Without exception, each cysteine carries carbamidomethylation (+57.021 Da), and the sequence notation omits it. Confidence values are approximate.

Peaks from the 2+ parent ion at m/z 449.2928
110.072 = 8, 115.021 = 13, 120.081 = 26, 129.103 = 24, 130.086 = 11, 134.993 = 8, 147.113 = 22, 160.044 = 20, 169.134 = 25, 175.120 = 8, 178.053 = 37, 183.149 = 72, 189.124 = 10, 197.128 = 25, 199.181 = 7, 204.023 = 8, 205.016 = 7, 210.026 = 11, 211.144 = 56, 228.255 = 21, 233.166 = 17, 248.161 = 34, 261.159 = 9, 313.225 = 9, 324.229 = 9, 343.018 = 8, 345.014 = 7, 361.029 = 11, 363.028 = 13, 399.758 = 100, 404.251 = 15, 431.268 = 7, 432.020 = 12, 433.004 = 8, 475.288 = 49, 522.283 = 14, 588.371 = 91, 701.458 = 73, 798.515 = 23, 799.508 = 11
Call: VPLIAGVTK
ID confidence: 0.99
Formula: C42H76N10O11
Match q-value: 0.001
Order not fixed by the main ion series: G6-V7
Fragment annotation:
110.072 = 8 ?, 115.021 = 13 ?, 120.081 = 26 ?, 129.103 = 24 y1-H2O, 130.086 = 11 y1-NH3, 134.993 = 8 ?, 147.113 = 22 y1, 160.044 = 20 ?, 169.134 = 25 a2, 175.120 = 8 ?, 178.053 = 37 ?, 183.149 = 72 int. PL-CO, 189.124 = 10 ?, 197.128 = 25 b2, 199.181 = 7 ?, 204.023 = 8 ?, 205.016 = 7 ?, 210.026 = 11 ?, 211.144 = 56 int. PL, 228.255 = 21 ?, 233.166 = 17 ?, 248.161 = 34 y2, 261.159 = 9 ?, 313.225 = 9 ?, 324.229 = 9 int. PLI, 343.018 = 8 ?, 345.014 = 7 ?, 361.029 = 11 ?, 363.028 = 13 ?, 399.758 = 100 y8^2+, 404.251 = 15 y4, 431.268 = 7 ?, 432.020 = 12 ?, 433.004 = 8 ?, 475.288 = 49 y5, 522.283 = 14 ?, 588.371 = 91 y6, 701.458 = 73 y7, 798.515 = 23 y8, 799.508 = 11 ?

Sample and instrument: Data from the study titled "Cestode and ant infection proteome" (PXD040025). Species sampled: Temnothorax nylanderi. Digestion: trypsin. Precursors were fragmented using HCD; instrument: Q Exactive HF.